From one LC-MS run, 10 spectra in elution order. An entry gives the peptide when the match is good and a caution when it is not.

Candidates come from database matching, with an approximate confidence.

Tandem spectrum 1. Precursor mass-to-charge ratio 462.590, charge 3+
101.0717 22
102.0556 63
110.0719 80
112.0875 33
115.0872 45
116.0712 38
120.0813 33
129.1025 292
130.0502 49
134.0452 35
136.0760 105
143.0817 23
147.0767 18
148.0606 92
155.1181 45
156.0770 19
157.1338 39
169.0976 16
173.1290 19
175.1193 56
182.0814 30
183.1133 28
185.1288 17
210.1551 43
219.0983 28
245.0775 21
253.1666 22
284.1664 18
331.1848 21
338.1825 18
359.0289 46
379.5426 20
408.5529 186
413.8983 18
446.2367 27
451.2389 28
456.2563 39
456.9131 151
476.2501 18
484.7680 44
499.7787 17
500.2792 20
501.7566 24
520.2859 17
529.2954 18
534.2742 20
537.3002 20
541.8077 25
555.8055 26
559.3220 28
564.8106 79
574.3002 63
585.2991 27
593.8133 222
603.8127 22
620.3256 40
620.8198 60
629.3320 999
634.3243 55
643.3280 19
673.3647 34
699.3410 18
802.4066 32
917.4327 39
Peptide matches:
* KALRDENLRAAE	99%
Assigned peaks: Imm-E = 102.0556, Imm-R-NH3 = 112.0875, AA-CO internal = 115.0872, y1-H2O = 130.0502, AA internal = 143.0817, y1 = 148.0606, AL-CO internal = 157.1338, b2-NH3 = 183.1133, AL internal = 185.1288, y2 = 219.0983, DE internal = 245.0775, b5-NH3++ = 284.1664, y4 = 446.2367, ALRD internal = 456.2563, p-NH3+++ = 456.9131, y5 = 559.3220, y10-NH3++ = 585.2991, y10++ = 593.8133, y11-H2O++ = 620.3256, y11-NH3++ = 620.8198, y11++ = 629.3320, y6 = 673.3647, y7 = 802.4066, y8 = 917.4327

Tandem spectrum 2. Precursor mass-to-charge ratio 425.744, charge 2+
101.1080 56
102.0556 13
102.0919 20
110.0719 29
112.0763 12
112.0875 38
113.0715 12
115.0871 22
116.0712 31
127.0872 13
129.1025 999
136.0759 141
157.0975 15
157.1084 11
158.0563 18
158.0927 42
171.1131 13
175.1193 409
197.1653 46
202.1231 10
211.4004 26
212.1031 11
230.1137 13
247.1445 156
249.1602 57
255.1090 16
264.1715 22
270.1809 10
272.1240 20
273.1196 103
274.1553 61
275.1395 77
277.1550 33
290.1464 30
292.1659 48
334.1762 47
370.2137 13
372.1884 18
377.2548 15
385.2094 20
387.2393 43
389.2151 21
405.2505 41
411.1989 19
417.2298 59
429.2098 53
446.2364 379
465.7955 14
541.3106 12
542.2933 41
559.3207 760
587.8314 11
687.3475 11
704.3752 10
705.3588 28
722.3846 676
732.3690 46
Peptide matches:
* KYLGVDR	99%
Assigned peaks: a1 = 101.1080, Imm-R-NH3 = 112.0875, GV-CO internal = 129.1025, Imm-Y = 136.0759, GV internal = 157.0975, y1-H2O = 157.1084, y1-NH3 = 158.0927, LG internal = 171.1131, y1 = 175.1193, YL-CO internal = 249.1602, a2 = 264.1715, LGV internal = 270.1809, GVD internal = 272.1240, y2-NH3 = 273.1196, b2-H2O = 274.1553, b2-NH3 = 275.1395, YL internal = 277.1550, y2 = 290.1464, b2 = 292.1659, YLG internal = 334.1762, y3-NH3 = 372.1884, a3 = 377.2548, LGVD internal = 385.2094, b3-H2O = 387.2393, y3 = 389.2151, b3 = 405.2505, p-NH3++ = 417.2298, y4-NH3 = 429.2098, y4 = 446.2364, y5-H2O = 541.3106, y5-NH3 = 542.2933, y5 = 559.3207, y6-H2O = 704.3752, y6-NH3 = 705.3588, y6 = 722.3846

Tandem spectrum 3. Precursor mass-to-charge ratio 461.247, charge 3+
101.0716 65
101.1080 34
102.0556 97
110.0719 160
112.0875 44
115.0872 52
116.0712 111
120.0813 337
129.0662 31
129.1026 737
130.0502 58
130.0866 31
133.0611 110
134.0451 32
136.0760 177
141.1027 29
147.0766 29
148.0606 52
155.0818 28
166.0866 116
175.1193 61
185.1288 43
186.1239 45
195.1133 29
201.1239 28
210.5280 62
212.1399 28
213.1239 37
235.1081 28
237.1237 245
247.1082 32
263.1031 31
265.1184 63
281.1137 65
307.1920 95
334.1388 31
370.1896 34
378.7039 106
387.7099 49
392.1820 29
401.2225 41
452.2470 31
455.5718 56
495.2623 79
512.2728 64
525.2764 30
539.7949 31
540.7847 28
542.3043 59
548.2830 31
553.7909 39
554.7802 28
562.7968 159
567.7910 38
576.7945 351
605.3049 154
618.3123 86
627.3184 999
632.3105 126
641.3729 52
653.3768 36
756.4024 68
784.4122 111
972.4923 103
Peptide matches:
* KTYSTPRRPFE	99%
Assigned peaks: a1 = 101.1080, Imm-E = 102.0556, Imm-R-NH3 = 112.0875, Imm-F = 120.0813, y1-H2O = 130.0502, Imm-Y = 136.0760, y1 = 148.0606, b2-H2O = 212.1399, b2-NH3 = 213.1239, TY-CO internal = 237.1237, TY-H2O internal = 247.1082, TY internal = 265.1184, y3 = 392.1820, y6++ = 401.2225, p-NH3+++ = 455.5718, y8++ = 495.2623, y4 = 548.2830, y9-H2O++ = 567.7910, y9++ = 576.7945, y10-H2O++ = 618.3123, y10++ = 627.3184, y6-NH3 = 784.4122, y8-NH3 = 972.4923

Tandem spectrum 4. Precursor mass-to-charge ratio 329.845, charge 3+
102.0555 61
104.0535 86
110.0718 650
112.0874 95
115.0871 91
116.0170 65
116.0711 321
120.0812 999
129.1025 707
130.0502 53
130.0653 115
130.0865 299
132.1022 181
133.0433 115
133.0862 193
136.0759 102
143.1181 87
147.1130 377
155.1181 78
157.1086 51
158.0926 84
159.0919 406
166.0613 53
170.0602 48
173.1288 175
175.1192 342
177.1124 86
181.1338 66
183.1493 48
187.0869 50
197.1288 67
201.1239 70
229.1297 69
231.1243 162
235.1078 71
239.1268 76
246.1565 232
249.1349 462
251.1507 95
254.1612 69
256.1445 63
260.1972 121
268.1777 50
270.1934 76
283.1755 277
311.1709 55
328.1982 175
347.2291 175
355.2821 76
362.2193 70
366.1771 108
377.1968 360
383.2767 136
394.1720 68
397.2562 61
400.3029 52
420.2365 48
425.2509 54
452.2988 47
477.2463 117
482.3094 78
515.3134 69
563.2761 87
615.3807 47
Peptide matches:
* KAGAPWMAR	98%
Assigned peaks: Imm-M = 104.0535, Imm-R-NH3 = 112.0874, y1-H2O = 157.1086, y1-NH3 = 158.0926, Imm-W = 159.0919, y1 = 175.1192, y2-NH3 = 229.1297, y2 = 246.1565, b4-NH3 = 311.1709, b4 = 328.1982, y3 = 377.1968, a5 = 397.2562, b5 = 425.2509, y4 = 563.2761

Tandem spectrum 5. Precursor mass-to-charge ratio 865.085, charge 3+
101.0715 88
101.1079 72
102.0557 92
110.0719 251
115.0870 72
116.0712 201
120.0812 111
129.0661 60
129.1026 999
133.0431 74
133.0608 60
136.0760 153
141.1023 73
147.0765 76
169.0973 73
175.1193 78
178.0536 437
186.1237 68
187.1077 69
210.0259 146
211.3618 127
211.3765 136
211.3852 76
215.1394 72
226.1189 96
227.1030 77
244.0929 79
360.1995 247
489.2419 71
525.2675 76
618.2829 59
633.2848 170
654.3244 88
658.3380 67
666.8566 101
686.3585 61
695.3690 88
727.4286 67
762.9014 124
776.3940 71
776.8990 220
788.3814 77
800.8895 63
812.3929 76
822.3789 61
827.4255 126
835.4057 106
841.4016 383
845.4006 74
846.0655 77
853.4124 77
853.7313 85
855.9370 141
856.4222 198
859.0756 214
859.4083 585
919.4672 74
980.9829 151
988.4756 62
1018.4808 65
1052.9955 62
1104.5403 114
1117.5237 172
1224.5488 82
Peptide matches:
* KSSSAGDIQRREMEASLEEENRA	90%
Assigned peaks: Imm-Q = 101.0715, a1 = 101.1079, Imm-E = 102.0557, AGD internal = 244.0929, y3 = 360.1995, y4 = 489.2419, y5 = 618.2829, b7 = 633.2848, b12++ = 658.3380, b14++ = 788.3814, y22+++ = 822.3789, b9-H2O = 856.4222, p-H2O+++ = 859.0756, p-NH3+++ = 859.4083, y16++ = 980.9829, b18++ = 988.4756, y9 = 1018.4808, b19++ = 1052.9955, b20++ = 1117.5237, y22-NH3++ = 1224.5488

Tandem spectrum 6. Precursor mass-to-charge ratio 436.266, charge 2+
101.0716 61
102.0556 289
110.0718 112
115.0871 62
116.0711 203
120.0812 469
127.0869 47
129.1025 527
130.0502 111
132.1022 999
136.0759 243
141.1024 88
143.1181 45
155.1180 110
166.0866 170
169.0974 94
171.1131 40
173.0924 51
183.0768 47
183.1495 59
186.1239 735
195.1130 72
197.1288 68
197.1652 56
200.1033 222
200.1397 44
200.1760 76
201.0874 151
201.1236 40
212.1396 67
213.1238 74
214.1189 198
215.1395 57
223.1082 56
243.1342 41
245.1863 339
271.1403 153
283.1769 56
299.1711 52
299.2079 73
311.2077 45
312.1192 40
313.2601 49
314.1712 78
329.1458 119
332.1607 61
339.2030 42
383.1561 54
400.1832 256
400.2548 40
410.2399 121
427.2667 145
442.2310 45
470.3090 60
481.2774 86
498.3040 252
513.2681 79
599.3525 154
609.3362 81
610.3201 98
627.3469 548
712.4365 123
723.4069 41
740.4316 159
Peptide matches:
* KVAQAELL	95%
Assigned peaks: Imm-Q = 101.0716, Imm-E = 102.0556, y1 = 132.1022, a2 = 200.1760, y2 = 245.1863, AQA internal = 271.1403, VAQ internal = 299.1711, b3 = 299.2079, AEL internal = 314.1712, QAE internal = 329.1458, AQAE internal = 400.1832, b4-NH3 = 410.2399, b4 = 427.2667, QAEL internal = 442.2310, a5 = 470.3090, b5-NH3 = 481.2774, b5 = 498.3040, a6 = 599.3525, b6-H2O = 609.3362, b6-NH3 = 610.3201, b6 = 627.3469, a7 = 712.4365, b7-NH3 = 723.4069, b7 = 740.4316

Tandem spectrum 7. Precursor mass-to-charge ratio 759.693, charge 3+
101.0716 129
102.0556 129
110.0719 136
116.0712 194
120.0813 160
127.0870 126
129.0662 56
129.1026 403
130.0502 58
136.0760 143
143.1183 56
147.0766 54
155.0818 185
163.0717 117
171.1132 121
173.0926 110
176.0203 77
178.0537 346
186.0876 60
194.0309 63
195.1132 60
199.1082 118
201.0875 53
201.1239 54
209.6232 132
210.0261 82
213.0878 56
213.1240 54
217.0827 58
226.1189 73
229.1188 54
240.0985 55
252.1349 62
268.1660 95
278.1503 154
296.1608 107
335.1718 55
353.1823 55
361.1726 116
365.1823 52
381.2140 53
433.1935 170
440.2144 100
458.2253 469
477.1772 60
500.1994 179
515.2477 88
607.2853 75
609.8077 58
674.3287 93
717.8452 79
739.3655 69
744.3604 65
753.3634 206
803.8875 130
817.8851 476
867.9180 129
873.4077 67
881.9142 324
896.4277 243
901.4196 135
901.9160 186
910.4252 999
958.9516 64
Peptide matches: unidentified

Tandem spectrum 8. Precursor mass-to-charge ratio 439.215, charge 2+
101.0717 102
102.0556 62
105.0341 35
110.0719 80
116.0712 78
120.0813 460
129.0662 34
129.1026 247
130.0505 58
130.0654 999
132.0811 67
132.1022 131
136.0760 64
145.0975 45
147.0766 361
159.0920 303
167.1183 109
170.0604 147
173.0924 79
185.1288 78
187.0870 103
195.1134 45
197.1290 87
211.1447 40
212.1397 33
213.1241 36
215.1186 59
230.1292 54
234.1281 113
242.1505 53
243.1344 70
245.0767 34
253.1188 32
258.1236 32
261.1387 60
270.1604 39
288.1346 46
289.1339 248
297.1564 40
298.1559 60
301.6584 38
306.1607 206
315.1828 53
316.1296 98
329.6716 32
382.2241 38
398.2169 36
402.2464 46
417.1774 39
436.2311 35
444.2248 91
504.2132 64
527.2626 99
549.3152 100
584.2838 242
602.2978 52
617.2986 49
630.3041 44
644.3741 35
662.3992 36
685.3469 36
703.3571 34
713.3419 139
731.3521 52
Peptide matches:
* KWEWTAG	55%
Assigned peaks: Imm-E = 102.0556, y2-H2O = 129.0662, y2 = 147.0766, Imm-W = 159.0920, b2-NH3 = 298.1559, b2 = 315.1828, b3 = 444.2248, b4 = 630.3041, a5 = 703.3571, b5-H2O = 713.3419, b5 = 731.3521

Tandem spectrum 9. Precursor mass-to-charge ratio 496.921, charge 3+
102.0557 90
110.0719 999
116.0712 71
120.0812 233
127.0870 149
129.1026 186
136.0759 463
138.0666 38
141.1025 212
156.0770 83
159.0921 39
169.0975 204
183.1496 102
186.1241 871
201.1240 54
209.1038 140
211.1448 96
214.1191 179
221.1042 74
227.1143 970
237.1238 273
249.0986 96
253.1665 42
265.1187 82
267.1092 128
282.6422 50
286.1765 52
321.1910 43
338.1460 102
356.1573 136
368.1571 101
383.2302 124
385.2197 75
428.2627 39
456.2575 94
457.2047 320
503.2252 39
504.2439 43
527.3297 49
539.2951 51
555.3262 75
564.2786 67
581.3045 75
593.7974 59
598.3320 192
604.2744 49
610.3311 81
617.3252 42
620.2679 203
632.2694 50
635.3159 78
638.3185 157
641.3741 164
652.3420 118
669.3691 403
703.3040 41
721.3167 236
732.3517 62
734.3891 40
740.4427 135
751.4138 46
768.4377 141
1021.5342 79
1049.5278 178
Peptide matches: none found

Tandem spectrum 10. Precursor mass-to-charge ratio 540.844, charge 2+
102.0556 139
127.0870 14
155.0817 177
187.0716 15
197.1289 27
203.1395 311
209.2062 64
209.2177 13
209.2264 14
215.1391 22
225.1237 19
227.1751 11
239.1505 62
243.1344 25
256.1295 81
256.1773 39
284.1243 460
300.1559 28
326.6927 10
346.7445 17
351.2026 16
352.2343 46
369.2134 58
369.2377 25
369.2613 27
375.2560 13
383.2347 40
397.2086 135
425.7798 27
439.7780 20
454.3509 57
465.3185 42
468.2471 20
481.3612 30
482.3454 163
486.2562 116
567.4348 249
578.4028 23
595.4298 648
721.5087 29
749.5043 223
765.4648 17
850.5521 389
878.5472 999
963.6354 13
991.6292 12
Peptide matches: no reliable match

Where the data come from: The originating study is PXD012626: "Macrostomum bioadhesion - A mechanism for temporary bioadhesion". This one is from Macrostomum lignano. The peptides come from proteins digested with Lys-N. Acquisition: HCD on Q Exactive.